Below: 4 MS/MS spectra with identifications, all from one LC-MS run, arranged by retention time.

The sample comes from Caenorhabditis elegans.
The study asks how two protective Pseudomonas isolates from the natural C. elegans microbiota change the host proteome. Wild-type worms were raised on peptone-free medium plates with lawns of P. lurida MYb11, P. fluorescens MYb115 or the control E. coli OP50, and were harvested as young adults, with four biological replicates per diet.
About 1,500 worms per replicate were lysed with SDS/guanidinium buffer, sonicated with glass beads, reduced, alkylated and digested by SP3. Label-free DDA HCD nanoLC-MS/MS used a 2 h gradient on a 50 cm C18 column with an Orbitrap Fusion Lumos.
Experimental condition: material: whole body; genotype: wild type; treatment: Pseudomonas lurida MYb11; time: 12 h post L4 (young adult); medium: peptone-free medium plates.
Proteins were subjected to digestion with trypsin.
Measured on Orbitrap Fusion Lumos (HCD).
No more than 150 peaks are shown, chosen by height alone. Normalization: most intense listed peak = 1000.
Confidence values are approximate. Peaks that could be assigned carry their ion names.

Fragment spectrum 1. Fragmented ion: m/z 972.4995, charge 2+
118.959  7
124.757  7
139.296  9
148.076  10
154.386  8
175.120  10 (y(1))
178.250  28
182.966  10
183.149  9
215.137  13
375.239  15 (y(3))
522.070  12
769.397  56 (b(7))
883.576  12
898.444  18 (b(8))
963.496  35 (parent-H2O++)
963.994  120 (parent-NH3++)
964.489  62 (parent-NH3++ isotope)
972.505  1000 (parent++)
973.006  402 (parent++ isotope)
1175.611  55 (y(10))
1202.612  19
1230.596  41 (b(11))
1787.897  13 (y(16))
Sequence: RVQNVGDEFGQPIEISR - highly likely, 90%
Formula: C83H134N26O28 | Calculated monoisotopic mass: 1942.9861 Da | Order not fixed by the main ion series: V2-D7, F9-Q11, P12-E14, I15-S16

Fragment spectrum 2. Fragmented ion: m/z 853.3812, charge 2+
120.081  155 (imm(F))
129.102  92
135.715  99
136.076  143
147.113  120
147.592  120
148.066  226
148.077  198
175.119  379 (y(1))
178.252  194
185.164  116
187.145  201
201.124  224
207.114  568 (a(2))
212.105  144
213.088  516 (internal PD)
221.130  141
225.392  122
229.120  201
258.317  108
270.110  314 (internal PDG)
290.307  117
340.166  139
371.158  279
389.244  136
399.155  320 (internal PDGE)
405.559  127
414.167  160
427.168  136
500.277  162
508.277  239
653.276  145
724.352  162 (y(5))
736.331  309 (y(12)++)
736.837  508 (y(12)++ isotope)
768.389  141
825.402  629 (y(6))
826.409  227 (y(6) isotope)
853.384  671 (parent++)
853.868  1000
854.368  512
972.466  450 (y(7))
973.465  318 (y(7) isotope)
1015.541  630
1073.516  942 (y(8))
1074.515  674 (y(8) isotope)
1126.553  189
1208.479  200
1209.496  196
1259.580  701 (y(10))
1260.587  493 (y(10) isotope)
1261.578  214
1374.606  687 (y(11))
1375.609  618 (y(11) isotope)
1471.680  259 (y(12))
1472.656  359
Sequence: SFPDGETFTC(cam)FIER - almost certain, 99%
Formula: C76H108N18O25S | Calculated monoisotopic mass: 1704.7454 Da | Order not fixed by the main ion series: S1-F2, G5-E6, C10-E13

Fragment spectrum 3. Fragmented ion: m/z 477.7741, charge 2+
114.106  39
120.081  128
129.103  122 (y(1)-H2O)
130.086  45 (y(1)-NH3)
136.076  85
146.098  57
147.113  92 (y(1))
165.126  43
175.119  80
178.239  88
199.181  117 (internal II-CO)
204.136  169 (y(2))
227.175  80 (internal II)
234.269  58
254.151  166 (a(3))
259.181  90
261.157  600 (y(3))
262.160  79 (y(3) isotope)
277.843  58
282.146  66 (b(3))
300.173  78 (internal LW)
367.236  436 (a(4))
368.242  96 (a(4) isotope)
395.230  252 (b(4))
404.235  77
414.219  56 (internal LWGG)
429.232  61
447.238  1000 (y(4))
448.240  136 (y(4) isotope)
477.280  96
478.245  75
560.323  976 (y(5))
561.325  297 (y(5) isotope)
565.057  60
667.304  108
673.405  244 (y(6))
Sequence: (pyro)-QGIILWGGK - almost certain, 99%
Formula: C46H71N11O11 | Calculated monoisotopic mass: 953.5335 Da | Order not fixed by the main ion series: Q1-I3

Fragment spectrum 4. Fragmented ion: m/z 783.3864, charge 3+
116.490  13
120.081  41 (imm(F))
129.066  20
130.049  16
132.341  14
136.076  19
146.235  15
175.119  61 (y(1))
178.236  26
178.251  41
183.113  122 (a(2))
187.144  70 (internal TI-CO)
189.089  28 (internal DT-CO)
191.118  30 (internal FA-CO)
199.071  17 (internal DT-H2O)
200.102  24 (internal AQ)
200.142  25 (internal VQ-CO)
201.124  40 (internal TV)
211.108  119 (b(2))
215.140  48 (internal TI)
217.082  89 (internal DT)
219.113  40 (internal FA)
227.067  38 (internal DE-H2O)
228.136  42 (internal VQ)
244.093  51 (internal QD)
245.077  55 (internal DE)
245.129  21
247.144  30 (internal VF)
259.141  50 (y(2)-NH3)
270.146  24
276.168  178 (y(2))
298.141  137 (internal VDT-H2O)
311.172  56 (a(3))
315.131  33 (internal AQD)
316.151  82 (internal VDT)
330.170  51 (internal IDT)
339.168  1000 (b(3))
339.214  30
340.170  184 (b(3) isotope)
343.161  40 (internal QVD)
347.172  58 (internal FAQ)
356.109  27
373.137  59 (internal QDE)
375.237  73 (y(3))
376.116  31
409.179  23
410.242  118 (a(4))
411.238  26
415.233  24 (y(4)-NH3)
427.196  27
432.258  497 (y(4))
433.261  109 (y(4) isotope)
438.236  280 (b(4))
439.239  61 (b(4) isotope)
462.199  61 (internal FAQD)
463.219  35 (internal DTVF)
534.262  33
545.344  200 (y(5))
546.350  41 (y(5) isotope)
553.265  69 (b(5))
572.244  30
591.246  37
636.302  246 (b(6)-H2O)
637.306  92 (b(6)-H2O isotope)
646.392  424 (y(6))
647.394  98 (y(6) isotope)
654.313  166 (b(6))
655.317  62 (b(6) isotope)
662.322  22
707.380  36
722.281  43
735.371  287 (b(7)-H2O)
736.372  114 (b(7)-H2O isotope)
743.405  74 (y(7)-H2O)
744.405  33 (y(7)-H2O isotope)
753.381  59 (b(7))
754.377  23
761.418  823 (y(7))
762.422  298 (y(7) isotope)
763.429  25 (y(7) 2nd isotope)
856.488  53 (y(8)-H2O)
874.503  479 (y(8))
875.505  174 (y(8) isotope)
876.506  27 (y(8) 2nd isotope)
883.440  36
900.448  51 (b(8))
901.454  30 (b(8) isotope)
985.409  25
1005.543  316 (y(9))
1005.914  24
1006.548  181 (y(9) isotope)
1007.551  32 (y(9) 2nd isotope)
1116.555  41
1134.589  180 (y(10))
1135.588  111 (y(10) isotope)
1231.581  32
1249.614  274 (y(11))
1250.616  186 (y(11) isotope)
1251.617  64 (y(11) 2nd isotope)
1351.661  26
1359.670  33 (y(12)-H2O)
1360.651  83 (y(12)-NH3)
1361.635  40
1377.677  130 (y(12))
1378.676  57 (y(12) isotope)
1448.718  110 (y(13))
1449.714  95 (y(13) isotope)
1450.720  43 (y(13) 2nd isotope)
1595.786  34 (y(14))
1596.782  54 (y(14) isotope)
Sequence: (pyro)-QVQVDTVFAQDEMIDTIGVTR - almost certain, 99%
Formula: C101H162N26O36S | Calculated monoisotopic mass: 2347.1366 Da | Order not fixed by the main ion series: Q1-V2